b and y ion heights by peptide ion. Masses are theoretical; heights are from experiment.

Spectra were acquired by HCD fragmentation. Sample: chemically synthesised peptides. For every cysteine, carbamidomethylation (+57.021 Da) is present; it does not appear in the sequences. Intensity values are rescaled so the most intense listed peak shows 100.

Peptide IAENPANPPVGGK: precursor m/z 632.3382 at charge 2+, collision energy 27
147.113	2 y1
185.128	30 b2
204.134	2 y2
261.156	15 y3
314.171	16 b3
360.224	2 y4
418.735	29 y9^2+
428.214	23 b4
457.277	6 y5
475.756	15 y10^2+
525.267	3 b5
540.278	6 y11^2+
554.330	100 y6
575.796	3 y12^2+
596.304	5 b6
668.373	19 y7
710.347	15 b7
739.410	11 y8
807.400	1 b8
836.462	98 y9
950.505	22 y10
1003.521	3 b10
1079.548	16 y11
1117.564	1 b12
1150.585	8 y12

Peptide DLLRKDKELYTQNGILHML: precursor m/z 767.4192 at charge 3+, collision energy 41
132.102	24 y1
229.118	64 b2
263.142	32 y2
342.202	6 b3
400.201	100 y3
435.264	20 b7^2+
498.303	40 b4
499.785	23 b8^2+
513.285	28 y4
556.327	31 b9^2+
626.398	31 b5
637.859	17 b10^2+
683.391	12 y6
688.383	17 b11^2+
741.425	64 b6
797.434	8 y7
837.944	24 b14^2+
869.520	28 b7
894.486	17 b15^2+
998.563	34 b8
1111.647	19 b9
1274.710	12 b10

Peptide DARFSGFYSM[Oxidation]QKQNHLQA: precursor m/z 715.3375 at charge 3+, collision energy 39
187.071	12 b2
218.114	18 y2
317.651	2 b6^2+
331.198	3 y3
343.172	14 b3
391.185	4 b7^2+
468.257	10 y4
472.717	3 b8^2+
490.241	6 b4
516.233	3 b9^2+
557.277	3 y9^2+
577.273	8 b5
582.299	6 y5
634.294	45 b6
710.358	5 y6
781.363	100 b7
781.856	5 b13^2+
838.453	7 y7
838.878	8 b14^2+
944.426	29 b8
1031.458	17 b9
1178.494	4 b10

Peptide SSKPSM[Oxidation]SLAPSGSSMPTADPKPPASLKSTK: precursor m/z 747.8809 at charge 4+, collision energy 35
147.113	10 y1
175.071	6 b2
248.160	6 y2
303.166	3 b3
335.193	18 y3
361.163	9 b7^2+
416.250	6 y8^2+
417.705	4 b8^2+
463.287	6 y4
464.777	75 y9^2+
528.824	3 y10^2+
576.372	4 y5
577.351	19 y11^2+
617.293	4 b13^2+
634.286	8 b6
663.404	5 y6
695.361	13 y21^3+
720.906	7 y14^2+
721.319	22 b7
769.433	53 y15^2+
831.493	15 y8
834.403	16 b8
834.953	7 y16^2+
878.469	10 y17^2+
905.440	33 b9
921.985	6 y18^2+
928.546	100 y9
950.496	15 y19^2+
994.012	14 y20^2+
1042.538	23 y21^2+
1153.694	77 y11
1268.721	6 y12
1537.858	12 y15

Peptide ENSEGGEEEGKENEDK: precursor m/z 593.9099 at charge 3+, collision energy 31
147.113	8 y1
244.093	10 b2
262.140	15 y2
331.125	3 b3
381.685	3 y6^2+
391.182	2 y3
410.196	4 y7^2+
474.717	2 y8^2+
505.225	5 y4
539.238	6 y9^2+
603.760	5 y10^2+
632.270	20 y11^2+
634.268	7 y5
660.781	100 y12^2+
725.302	16 y13^2+
762.363	3 y6
768.818	31 y14^2+
819.384	15 y7
825.840	3 y15^2+
948.427	10 y8
1077.469	6 y9
1320.555	5 y12